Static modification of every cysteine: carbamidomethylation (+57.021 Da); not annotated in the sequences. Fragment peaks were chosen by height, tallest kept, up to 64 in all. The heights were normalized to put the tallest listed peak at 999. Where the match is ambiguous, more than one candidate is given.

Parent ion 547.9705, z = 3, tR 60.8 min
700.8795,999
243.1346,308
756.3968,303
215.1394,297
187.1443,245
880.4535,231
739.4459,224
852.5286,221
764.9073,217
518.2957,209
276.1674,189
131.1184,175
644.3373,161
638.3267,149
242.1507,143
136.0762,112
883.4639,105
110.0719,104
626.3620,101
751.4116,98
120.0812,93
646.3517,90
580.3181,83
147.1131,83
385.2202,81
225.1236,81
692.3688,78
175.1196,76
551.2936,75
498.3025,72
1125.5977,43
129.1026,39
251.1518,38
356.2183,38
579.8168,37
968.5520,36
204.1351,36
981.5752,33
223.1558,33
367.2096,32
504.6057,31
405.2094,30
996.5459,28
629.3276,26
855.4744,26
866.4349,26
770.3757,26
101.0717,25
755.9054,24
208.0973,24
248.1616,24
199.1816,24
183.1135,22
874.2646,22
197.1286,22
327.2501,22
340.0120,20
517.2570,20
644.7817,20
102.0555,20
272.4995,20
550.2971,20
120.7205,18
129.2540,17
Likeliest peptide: LQLERQN(deam)LQLETR (tentative, 55%) / LQLERQ(deam)NLQLETR (tentative, 45%)
Too few site-determining ions to place the modification firmly.
From protein: Periplakin (PPL, O60437)
Location: 1568-1580
Protein's organism: Homo sapiens
Annotation, taking the likeliest candidate:
- immonium Q, 101.0717
- immonium E, 102.0555
- y(1), 175.1196
- LE-CO internal, 215.1394
- b(2)-NH3, 225.1236
- b(2), 242.1507
- LE internal, 243.1346
- y(2), 276.1674
- y(3), 405.2094
- y(4), 518.2957
- y(9)++, 579.8168
- y(5)-NH3, 629.3276
- y(10)++, 644.3373
- y(5), 646.3517
- y(11)-NH3++, 692.3688
- y(11)++, 700.8795
- b(6)-NH3, 751.4116
- y(12)-H2O++, 755.9054
- y(12)-NH3++, 756.3968
- y(12)++, 764.9073
- a(7), 855.4744
- b(7)-NH3, 866.4349
- b(7), 883.4639
- a(8), 968.5520
- b(8), 996.5459

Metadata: The sample comes from Homo sapiens. Recorded for this sample: material: saliva; clinical group: healthy. Enzyme used for proteolysis: trypsin. Fragmentation mode: HCD.